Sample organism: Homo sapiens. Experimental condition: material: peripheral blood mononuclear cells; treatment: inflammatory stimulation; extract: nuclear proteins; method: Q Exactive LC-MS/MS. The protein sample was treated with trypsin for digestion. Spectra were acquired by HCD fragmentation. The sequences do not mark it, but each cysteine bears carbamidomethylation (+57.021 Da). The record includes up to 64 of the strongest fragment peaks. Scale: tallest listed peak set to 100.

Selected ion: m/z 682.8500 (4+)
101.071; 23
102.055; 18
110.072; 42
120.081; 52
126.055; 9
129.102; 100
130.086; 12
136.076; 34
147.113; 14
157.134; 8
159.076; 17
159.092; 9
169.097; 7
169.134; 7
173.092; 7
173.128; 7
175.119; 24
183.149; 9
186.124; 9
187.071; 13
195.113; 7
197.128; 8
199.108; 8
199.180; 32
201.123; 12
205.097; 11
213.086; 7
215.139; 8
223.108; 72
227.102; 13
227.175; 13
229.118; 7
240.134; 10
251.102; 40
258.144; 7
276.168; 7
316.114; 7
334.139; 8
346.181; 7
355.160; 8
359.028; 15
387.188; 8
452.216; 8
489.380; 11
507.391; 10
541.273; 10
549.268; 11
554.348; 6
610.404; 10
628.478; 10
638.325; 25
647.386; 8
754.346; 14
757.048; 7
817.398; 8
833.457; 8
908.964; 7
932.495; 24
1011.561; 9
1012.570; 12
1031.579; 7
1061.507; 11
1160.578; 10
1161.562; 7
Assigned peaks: y1 +K = 147.113, y4 +HQE = 541.273, y5 +P = 638.325, y8 +EFF = 1061.507, y9 +V = 1160.578, y16^2+ = 908.964, b2 +SY = 251.102, y1-H2O = 129.102, y1-NH3 = 130.086, y2-H2O = 258.144, y3-NH3 = 387.188, a2 = 223.108, internal-PEQ = 355.160, internal-PPEQ = 452.216, internal-PPPEQ = 549.268, imm(Q) = 101.071, imm(E) = 102.055, imm(H) = 110.072, imm(F) = 120.081, imm(Y) = 136.076
Call: SYLPPPEQPSSGSLKVEFFPHQEK
Est. probability: 0.90
Elemental formula: C126H186N30O38 | Backbone bonds with an ion: 7 of 23 | Precursor neutral mass: 2727.371 Da | Order not fixed by the main ion series: S1-Y2, L3-Q8, P9-K15, E17-F19, H21-E23